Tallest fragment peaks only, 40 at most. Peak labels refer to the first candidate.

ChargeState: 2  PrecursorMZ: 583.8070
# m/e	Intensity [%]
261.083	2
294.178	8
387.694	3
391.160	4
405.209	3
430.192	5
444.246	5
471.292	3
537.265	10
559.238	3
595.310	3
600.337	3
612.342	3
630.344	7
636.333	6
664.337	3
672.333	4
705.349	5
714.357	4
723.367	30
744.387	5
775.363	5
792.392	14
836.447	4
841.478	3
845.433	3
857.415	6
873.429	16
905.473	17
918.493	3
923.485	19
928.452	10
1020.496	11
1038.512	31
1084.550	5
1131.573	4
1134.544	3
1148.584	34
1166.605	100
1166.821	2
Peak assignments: y2 +FK = 294.178, y4 +NE = 537.265, y5 +V = 636.333, y6 +S = 723.367, y7 +L = 836.447, y8 +S = 923.485, y9 +D = 1038.512, b4 = 444.246, b6 +SV = 630.344, b7 +N = 744.387, b8 +E = 873.429, b9 +F = 1020.496, y3-H2O = 405.209, y6-H2O = 705.349, y8-H2O = 905.473, a8 = 845.433, precursor = 1166.605, int(NEF) = 391.160, int(SVNE) = 430.192
ID: KDSLSVNEFK
Posterior probability: 99%
Calculated monoisotopic mass: 1165.5979 Da | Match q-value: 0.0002 | Source protein: Protein S100-A13 (S100A13, Q99584) | Residues: 30-39 | Protein's organism: Homo sapiens | Observed mass: 1165.599 Da

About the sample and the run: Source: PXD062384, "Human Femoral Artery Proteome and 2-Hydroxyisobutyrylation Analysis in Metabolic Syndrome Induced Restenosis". The specimen is from Homo sapiens. Enzyme: trypsin. The mass spectrometer was timsTOF Pro. The peak lists were processed by MaxQuant, which moves fragments of known charge to their 1+ m/z.